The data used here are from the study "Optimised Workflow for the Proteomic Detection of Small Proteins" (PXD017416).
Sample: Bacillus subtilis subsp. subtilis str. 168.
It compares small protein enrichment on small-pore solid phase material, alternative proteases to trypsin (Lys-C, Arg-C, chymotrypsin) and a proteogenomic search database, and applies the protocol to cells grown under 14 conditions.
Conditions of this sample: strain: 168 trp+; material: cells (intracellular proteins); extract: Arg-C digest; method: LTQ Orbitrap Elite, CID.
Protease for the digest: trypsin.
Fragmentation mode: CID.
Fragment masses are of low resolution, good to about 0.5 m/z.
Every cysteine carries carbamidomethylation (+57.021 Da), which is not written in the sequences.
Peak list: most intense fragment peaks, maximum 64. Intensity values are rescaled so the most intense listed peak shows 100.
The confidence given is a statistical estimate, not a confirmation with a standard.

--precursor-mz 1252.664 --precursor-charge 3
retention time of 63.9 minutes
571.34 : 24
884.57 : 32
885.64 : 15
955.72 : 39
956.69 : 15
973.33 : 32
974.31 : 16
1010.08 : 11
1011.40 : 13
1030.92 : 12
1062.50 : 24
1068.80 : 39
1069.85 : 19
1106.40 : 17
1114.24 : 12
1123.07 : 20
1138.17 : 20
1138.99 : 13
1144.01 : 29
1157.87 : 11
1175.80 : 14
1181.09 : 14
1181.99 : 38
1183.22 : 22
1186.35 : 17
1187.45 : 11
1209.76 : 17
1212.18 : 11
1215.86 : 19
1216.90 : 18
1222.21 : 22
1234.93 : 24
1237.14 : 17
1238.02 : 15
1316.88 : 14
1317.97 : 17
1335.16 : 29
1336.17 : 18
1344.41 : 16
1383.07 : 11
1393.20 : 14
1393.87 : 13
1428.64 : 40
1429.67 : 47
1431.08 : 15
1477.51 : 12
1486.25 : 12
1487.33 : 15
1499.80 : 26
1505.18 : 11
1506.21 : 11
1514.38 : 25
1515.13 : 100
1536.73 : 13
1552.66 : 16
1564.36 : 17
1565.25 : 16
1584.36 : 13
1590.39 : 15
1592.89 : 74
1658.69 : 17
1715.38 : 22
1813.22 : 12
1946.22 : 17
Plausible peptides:
- IVINMGVGDAVQN(deam)AKAIDSAVEELTFIAGQKPVVTR at M+1 [0.75]
- IVINMGVGDAVQ(deam)NAKAIDSAVEELTFIAGQKPVVTR at M+1 [0.10]
What each peak is for the leading candidate: y29++ at 1515.13 | y31++ or b31++ at 1592.89 | y13 at 1429.67 | y27++ at 1428.64 | y9 at 955.72 | y10 at 1068.80 | y34+++ at 1181.99 | y8 at 884.57 | y18++ at 973.33 | y5 or b5 at 571.34 | y31+++ or b31+++ at 1062.50 | y33++ at 1715.38 | y23++ at 1222.21 | y21++ at 1123.07 | y10 M+1 at 1069.85 | y11 at 1215.86 | y11 M+1 at 1216.90 | y32++ at 1658.69 | y30++ at 1564.36 | y9 M+1 at 956.69 | y8 M+1 at 885.64 | y12 at 1316.88 | y26++ at 1393.20 | y19++ at 1030.92 | y28++ at 1486.25 | y28-H2O++ at 1477.51